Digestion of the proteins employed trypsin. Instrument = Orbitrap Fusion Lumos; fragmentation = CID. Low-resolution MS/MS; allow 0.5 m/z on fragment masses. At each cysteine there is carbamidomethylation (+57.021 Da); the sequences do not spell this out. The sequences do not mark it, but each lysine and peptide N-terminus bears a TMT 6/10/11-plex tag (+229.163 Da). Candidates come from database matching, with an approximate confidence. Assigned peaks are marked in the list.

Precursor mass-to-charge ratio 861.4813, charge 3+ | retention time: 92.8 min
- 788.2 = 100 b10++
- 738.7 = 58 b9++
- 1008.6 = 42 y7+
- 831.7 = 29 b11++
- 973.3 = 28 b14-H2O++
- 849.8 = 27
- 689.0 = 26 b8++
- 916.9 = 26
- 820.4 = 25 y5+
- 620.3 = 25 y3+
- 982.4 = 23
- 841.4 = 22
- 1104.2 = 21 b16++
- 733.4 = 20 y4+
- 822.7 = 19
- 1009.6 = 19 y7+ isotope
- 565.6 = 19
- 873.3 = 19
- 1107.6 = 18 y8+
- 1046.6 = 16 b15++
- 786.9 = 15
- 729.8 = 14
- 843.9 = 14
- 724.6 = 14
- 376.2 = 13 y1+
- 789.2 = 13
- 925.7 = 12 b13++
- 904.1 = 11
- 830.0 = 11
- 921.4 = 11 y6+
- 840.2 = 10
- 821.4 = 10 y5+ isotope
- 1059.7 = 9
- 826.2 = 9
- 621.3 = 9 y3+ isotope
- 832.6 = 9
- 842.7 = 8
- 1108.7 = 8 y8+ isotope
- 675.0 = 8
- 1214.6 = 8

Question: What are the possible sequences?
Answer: KNLLSDCSVVSTSLEDK
Probability: 0.99

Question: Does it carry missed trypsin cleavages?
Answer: Cleavage did not occur after K1; the total is 1.

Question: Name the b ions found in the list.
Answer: b8, b9, b10, b11, b13, b15 and b16.